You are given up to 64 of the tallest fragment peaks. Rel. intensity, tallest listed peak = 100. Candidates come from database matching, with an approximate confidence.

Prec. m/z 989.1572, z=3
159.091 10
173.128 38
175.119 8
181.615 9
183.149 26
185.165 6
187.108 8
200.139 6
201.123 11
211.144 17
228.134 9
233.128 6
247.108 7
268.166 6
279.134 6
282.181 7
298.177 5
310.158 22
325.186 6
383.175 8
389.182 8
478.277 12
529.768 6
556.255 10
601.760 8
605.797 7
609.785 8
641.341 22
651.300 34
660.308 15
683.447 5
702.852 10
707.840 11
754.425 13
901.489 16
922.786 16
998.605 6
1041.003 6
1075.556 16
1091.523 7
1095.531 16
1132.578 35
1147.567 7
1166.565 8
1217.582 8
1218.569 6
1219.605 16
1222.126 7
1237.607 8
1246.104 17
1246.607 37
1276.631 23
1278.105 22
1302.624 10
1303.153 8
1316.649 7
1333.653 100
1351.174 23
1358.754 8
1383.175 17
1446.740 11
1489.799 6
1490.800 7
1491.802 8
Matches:
1. SIPLGGM(ox)LTRESC(cam)TIGGSGSSFIYGFVR, near certain, 99%
Modified residues: oxidation on M7 and carbamidomethylation on C13; Chemical formula: C129H205N35O41S2; Calculated mass: 2964.4474 Da; Bond coverage: 15 of 27; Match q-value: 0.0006; Protein match: Proteasome subunit beta (Prosbeta1, Q95SA6); Location: 128-155; Protein's organism: Drosophila melanogaster; Specificity: one end was not made by the enzyme
Labelled peaks:
159.091 10 ?
173.128 38 a2
175.119 8 y1
181.615 9 ?
183.149 26 int(IP-CO)
185.165 6 ?
187.108 8 ?
200.139 6 ?
201.123 11 b2
211.144 17 int(IP)
228.134 9 int(LGG)
233.128 6 ?
247.108 7 ?
268.166 6 int(PLG)
279.134 6 ?
282.181 7 ?
298.177 5 b3
310.158 22 ?
325.186 6 int(PLGG)
383.175 8 ?
389.182 8 ?
478.277 12 y4
529.768 6 y9-NH3²⁺
556.255 10 ?
601.760 8 ?
605.797 7 ?
609.785 8 ?
641.341 22 y5
651.300 34 ?
660.308 15 ?
683.447 5 ?
702.852 10 ?
707.840 11 ?
754.425 13 y6
901.489 16 y7
922.786 16 ?
998.605 6 ?
1041.003 6 ?
1075.556 16 y9
1091.523 7 ?
1095.531 16 ?
1132.578 35 y10
1147.567 7 y21²⁺
1166.565 8 ?
1217.582 8 ?
1218.569 6 ?
1219.605 16 y11
1222.126 7 ?
1237.607 8 ?
1246.104 17 y24-CH4SO²⁺
1246.607 37 y24-CH4SO²⁺ M+1
1276.631 23 y12
1278.105 22 y24²⁺
1302.624 10 ?
1303.153 8 ?
1316.649 7 ?
1333.653 100 y13
1351.174 23 y26-CH4SO²⁺
1358.754 8 ?
1383.175 17 y26²⁺
1446.740 11 y14
1489.799 6 ?
1490.800 7 ?
1491.802 8 ?

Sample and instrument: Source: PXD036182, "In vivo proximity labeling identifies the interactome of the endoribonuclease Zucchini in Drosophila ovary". This sample is of Drosophila melanogaster origin. Sample details: material: ovary; genotype: transgenic Zucchini-TurboID; treatment: bait: Zucchini-TurboID; extract: streptavidin-enriched biotinylated peptides. The enzyme used for digestion was trypsin. Fragmentation by HCD; spectra measured on Orbitrap Eclipse.